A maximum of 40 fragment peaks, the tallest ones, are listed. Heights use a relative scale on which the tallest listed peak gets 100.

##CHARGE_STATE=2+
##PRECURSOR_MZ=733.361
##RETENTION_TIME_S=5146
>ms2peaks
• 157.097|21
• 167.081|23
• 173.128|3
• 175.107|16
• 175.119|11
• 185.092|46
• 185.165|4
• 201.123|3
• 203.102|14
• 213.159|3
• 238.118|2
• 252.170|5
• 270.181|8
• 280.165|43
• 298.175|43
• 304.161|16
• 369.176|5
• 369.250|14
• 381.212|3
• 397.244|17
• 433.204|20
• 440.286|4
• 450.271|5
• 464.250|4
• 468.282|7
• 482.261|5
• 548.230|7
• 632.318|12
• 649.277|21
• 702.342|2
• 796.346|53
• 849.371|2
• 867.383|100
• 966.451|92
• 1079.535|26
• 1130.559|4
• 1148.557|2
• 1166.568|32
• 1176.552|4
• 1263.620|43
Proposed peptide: TTPSIVAFTDEER (prob. 99%)
Mods: none | Molecular formula: C63H100N16O24 | Bonds covered: 11 of 12 | Organism: Ruegeria pomeroyi | Precursor neutral mass: 1464.707 Da
Explained peaks:
mz,ion
173.128,int SI-CO
175.107,a2+
175.119,y1+
185.092,b2-H2O+
185.165,int IV-CO
201.123,int SI
203.102,b2+
213.159,int IV
280.165,int PSI-H2O
298.175,int PSI
304.161,y2+
369.176,b4-H2O+
397.244,int PSIV
433.204,y3+
468.282,int PSIVA
482.261,b5-H2O+
548.230,y4+
632.318,y11++
649.277,y5+
796.346,y6+
849.371,y7-H2O+
867.383,y7+
966.451,y8+
1079.535,y9+
1148.557,y10-H2O+
1166.568,y10+
1263.620,y11+

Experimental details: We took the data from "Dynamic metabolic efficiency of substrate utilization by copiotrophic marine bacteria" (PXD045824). The study's record names Alteromonas macleodii and Ruegeria pomeroyi DSS-3. Sample details: strain: DSS-3; material: cells; medium: glucose + acetate. Proteins were subjected to digestion with trypsin. MS used: Orbitrap Fusion.